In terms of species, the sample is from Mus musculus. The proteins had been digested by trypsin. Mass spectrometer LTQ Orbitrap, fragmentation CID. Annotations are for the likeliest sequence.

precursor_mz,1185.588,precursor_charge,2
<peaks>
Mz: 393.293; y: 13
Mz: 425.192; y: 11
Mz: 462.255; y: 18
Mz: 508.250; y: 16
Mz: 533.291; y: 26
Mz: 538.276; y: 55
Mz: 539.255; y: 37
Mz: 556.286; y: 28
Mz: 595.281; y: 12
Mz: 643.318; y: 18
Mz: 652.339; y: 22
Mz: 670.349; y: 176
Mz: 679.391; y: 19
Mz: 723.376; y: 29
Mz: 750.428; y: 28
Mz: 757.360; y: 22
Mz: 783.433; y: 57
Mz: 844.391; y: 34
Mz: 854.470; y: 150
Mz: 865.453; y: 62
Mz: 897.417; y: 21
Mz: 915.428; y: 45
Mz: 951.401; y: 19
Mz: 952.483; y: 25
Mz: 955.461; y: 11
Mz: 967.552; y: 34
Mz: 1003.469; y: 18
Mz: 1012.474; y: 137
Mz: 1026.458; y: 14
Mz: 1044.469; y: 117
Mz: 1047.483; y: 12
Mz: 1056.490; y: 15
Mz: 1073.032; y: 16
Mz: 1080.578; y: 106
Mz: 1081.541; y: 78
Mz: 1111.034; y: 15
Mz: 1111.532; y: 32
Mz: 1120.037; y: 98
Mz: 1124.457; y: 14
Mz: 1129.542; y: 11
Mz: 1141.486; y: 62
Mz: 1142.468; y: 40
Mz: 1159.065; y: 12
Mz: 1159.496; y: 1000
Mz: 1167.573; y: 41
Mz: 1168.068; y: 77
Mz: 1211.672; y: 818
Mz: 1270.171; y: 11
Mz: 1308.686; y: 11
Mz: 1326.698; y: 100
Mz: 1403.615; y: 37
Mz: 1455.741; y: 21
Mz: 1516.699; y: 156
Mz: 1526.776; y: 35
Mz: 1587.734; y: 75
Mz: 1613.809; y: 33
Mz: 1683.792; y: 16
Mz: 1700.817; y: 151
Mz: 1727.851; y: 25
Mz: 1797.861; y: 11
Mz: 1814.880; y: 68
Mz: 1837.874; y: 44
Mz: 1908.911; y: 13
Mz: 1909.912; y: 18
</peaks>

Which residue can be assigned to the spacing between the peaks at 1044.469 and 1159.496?
The distance between the peaks is 115.027, which fits the residue mass of aspartate (D), 115.027.

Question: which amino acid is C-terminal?
Leucine or isoleucine (L/I).

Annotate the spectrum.
ion	m/z
b4-H2O	425.192
y4	462.255
y5	533.291
b5-H2O	538.276
b5	556.286
b6	643.318
y6-H2O	652.339
y6	670.349
internal-PFIAIH	679.391
b7	757.360
y7	783.433
b8	844.391
y8	854.470
b9-H2O	897.417
b9	915.428
y9	967.552
b19-H2O(2+)	1003.469
b19(2+)	1012.474
b10-H2O	1026.458
b10	1044.469
b20-NH3(2+)	1047.483
y20-NH3(2+)	1073.032
y20(2+)	1081.541
b21-H2O(2+)	1111.034
b21-NH3(2+)	1111.532
b21(2+)	1120.037
b11-H2O	1141.486
b11-NH3	1142.468
b11	1159.496
y11	1211.672
y12-H2O	1308.686
y12	1326.698
b13	1403.615
y13	1455.741
b14	1516.699
y14	1526.776
b15	1587.734
y15	1613.809
b16-NH3	1683.792
b16	1700.817
y16	1727.851
y17-NH3	1797.861
y17	1814.880
b17	1837.874
b18	1908.911
b18 isotope	1909.912

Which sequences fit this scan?
AHFSISNSAEDPFIAIHADSKL - 99%

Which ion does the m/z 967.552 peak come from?
The annotation at m/z 967.552 is y9, which stands for the last 9 residues (IAIHADSKL), charge 1+.